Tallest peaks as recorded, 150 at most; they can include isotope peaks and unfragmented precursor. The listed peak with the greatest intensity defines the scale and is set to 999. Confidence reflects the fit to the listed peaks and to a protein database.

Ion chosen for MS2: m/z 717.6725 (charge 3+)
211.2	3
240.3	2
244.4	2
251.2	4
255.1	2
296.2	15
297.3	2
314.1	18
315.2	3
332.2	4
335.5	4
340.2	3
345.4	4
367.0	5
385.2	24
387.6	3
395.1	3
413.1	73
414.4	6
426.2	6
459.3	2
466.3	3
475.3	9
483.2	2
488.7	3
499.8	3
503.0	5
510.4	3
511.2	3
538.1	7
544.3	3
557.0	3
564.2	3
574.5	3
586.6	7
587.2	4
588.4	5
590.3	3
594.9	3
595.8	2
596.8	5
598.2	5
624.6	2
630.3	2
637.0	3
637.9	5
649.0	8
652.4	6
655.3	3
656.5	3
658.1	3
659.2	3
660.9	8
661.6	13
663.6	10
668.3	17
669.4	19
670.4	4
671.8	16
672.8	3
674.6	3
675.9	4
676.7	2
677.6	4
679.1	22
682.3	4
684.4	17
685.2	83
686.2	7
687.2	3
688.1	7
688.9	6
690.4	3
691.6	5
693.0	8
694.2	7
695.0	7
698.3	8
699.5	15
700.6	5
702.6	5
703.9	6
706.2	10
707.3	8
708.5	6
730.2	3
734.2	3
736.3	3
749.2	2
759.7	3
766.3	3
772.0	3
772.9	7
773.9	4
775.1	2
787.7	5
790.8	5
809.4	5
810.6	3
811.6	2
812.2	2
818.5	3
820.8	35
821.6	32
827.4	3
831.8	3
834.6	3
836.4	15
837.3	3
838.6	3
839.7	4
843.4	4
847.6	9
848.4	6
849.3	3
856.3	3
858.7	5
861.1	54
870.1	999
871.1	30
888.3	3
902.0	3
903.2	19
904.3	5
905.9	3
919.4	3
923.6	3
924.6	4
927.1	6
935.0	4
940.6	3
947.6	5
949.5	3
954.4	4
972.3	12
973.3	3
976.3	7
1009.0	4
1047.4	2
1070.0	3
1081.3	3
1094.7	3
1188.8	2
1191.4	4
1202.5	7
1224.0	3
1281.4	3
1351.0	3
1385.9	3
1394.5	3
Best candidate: VTLVPPSDS[+79.9663]PELS[+79.9663]PINTPK
How sure: fair, 75%
Not ruled out: VTLVPPSDS[+79.9663]PELSPINT[+79.9663]PK, speculative, 5%
The doubt is over which residue is modified.
Measured neutral mass: 2149.996 Da
Peaks accounted for for the leading candidate: 385.2: a(4), 413.1: b(4), 685.2: p-H3PO4+++, 820.8: y(15)-H3PO4++, 861.1: y(15)-H2O++, 870.1: y(15)++

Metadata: Source organism: Arabidopsis thaliana. Guard cell protoplasts stopped with TCA; urea lysis, reduction/alkylation, Lys-C/trypsin digestion, phosphopeptide enrichment by HAMMOC (lactic acid-modified titania); nanoLC-MS/MS on C18, LTQ-Orbitrap, DDA top-10. Conditions of this sample: material: guard cell protoplasts; extract: phosphopeptides (HAMMOC enrichment). Digest: trypsin. Instrument = LTQ Orbitrap. Fragment tolerance: 0.5 m/z.